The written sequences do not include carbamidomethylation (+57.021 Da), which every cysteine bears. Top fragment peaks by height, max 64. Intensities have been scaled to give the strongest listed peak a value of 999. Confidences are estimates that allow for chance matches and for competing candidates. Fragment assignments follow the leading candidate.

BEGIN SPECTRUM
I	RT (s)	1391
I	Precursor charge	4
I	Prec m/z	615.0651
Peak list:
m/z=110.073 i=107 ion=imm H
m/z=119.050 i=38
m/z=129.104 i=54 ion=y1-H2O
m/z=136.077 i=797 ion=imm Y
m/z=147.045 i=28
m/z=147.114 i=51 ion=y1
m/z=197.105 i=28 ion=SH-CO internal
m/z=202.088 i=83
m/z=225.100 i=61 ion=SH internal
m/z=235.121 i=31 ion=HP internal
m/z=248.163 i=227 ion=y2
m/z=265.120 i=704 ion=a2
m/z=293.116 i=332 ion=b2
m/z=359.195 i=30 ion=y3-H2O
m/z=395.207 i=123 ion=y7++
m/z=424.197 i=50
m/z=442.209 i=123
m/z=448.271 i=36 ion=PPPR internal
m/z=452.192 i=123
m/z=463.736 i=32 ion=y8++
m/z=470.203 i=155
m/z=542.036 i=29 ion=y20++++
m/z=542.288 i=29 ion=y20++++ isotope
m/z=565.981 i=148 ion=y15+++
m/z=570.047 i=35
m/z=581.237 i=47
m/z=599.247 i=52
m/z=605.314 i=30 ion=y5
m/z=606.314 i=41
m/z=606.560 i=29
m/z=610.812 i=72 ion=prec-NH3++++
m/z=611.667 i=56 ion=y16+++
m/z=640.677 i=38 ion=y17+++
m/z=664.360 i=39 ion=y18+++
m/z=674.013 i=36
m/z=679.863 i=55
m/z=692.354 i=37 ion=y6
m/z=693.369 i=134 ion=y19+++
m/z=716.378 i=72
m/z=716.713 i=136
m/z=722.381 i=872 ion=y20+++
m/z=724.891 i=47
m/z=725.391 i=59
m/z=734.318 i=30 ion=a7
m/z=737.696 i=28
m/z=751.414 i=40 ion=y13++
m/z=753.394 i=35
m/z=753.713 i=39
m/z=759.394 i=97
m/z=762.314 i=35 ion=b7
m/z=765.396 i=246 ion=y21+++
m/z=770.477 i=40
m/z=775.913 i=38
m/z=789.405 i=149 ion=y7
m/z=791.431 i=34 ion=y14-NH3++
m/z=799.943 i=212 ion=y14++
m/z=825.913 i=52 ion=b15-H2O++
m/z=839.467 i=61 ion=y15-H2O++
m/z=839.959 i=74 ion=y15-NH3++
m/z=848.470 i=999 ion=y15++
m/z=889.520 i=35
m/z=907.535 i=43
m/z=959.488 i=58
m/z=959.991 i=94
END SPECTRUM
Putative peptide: YESSASHPPPRPPKHPSVEETK
Confidence: firm, 99%
Modifications: none
Formula: C108H165N31O35
Monoisotopic mass: 2456.2084 Da
Precursor error: +9.3 ppm
Share of listed intensity explained: 78%
Bond coverage: 15 of 21
Source protein: Protein THEMIS (THEMIS, Q8N1K5)
Residues: 546-567
Precursor neutral mass: 2456.231 Da

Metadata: Source species: Homo sapiens. Proteolytic enzyme: trypsin. Ion dissociation was performed by HCD.